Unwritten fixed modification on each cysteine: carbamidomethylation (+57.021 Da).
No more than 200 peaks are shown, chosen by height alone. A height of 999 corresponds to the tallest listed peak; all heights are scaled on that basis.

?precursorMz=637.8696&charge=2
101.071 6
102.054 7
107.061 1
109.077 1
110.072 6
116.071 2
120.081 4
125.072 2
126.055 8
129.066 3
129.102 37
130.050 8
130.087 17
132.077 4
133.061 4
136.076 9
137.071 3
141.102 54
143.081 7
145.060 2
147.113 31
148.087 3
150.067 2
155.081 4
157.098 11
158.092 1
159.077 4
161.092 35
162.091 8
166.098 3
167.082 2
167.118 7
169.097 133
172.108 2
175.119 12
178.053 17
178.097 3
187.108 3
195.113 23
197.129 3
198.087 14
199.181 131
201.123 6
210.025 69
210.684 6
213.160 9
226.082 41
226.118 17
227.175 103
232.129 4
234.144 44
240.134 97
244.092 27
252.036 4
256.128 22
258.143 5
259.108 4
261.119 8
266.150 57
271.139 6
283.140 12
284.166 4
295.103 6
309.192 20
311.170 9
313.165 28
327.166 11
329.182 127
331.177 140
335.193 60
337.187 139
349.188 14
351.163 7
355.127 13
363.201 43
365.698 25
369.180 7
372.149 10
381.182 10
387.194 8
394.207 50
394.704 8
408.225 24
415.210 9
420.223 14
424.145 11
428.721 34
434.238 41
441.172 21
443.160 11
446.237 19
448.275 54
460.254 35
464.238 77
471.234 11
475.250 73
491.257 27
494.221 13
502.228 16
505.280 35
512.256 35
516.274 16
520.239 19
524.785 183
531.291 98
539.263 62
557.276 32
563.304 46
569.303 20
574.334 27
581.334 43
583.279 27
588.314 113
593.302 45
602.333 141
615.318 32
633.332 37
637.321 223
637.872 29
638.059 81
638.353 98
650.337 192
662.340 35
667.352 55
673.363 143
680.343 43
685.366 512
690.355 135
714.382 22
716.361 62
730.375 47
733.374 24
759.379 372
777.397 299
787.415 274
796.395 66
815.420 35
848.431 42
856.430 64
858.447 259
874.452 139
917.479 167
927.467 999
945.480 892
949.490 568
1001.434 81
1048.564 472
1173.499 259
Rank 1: LLVGNKSDLTSK (secure)
Modified residues: none
Elemental formula: C55H99N15O19
Error: +0.4 ppm
Bonds covered: 9 of 11
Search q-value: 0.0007
From protein: GTP-binding protein YPTC1 (YPTC1, Q39571)
Position in protein: 117-128
Order not shown by the fragments: G4-K6
Assigned peaks: 129.102 y1-H2O; 130.087 y1-NH3; 147.113 y1; 199.181 a2; 227.175 b2; 234.144 y2; 271.139 int. VGN; 335.193 y3; 448.275 y4; 475.250 y9++; 516.274 y10-NH3++; 524.785 y10++; 563.304 y5; 581.334 y11++; 637.872 precursor++; 650.337 y6; 949.490 y9; 1048.564 y10
Probably co-isolated: APPPPAAAGGASPAAA, charge 2, m/z 637.33; its peaks: 161.092 y2; 169.097 b2; 232.129 y3; 266.150 b3; 329.182 y4; 363.201 b4; 460.254 b5; 531.291 b6; 602.333 b7; 673.363 b8; 787.415 b10; 858.447 b11; 945.480 b12

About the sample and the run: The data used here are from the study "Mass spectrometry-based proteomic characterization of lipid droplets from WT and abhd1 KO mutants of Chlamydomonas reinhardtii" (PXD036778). organism=Chlamydomonas reinhardtii. Protease: trypsin. What were the spectra measured on? Q Exactive HF.